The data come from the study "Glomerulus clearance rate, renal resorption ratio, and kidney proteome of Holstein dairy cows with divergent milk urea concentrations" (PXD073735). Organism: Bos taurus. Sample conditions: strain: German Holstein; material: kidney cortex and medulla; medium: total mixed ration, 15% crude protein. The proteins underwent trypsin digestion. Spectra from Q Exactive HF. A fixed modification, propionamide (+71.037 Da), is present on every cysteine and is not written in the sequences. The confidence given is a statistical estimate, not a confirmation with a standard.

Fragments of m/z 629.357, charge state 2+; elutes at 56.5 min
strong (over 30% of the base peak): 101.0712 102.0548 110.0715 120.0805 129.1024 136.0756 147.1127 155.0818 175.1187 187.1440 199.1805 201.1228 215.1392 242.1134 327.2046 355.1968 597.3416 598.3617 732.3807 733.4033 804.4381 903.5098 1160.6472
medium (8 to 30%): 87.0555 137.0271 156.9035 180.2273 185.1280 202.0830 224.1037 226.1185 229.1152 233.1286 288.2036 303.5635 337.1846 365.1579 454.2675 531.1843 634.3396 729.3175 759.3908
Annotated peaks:
* 129.1024 = y1-H2O
* 147.1127 = y1
* 155.0818 = b2
* 224.1037 = b3-H2O
* 242.1134 = b3
* 327.2046 = a4
* 337.1846 = b4-H2O
* 355.1968 = b4
* 454.2675 = b5
* 634.3396 = y6
* 733.4033 = y7
* 804.4381 = y8
* 903.5098 = y9
* 1160.6472 = y12
Possible identities: {"PGSLVAVDTLTGK": "99%"}
Mods: none; Formula: C55H96N14O19; Monoisotopic mass: 1256.6976 Da; Matched intensity: 44%; Bond coverage: 8 of 12; Species: Bos taurus; Order not fixed by the main ion series: D8-G12